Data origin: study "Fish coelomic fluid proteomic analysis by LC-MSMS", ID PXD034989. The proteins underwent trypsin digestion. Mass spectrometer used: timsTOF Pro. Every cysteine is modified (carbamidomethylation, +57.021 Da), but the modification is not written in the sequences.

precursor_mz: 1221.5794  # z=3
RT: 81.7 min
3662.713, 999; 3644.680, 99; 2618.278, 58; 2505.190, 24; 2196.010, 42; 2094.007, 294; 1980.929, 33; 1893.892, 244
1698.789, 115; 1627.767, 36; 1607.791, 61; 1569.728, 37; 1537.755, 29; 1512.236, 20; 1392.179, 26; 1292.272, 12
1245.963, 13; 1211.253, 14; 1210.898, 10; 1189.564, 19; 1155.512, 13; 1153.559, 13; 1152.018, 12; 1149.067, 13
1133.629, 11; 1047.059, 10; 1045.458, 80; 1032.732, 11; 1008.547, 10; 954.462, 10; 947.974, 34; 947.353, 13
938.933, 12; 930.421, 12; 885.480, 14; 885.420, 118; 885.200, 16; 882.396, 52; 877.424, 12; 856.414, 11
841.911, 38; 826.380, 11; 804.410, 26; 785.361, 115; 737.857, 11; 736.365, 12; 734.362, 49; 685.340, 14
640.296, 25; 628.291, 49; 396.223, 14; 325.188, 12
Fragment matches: 3662.713 (p); 2094.007 (b(19)); 1893.892 (y(17)); 885.420 (b(16)^2+); 785.361 (y(14)^2+); 1698.789 (b(15)); 1045.458 (y(9)); 2618.278 (b(24)); 882.396 (y(8)); 734.362 (b(13)^2+); 628.291 (b(11)^2+); 2196.010 (y(20)); 841.911 (y(15)^2+); 1569.728 (y(14)); 1627.767 (b(14)); 1980.929 (b(18)); 640.296 (y(5)); 2505.190 (b(23)); 1512.236 (b(28)^2+); 685.340 (b(6)); 396.223 (int. APNI); 325.188 (int. PNI); 938.933 (y(17)-NH3^2+)
Matches:
1. DGWTPKPLCAEIVCAAPNIPNAEIYGGQSENYK (0.90)
Modified residues: only the fixed ones | Formula: C161H244N42O52S2 | Calculated mass: 3661.7181 Da | Error: -0.5 ppm | Bond coverage: 12 of 32 | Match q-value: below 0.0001 | Source protein: Sushi domain-containing protein (A0A8C2G7J7) | Precursor neutral mass: 3661.716 Da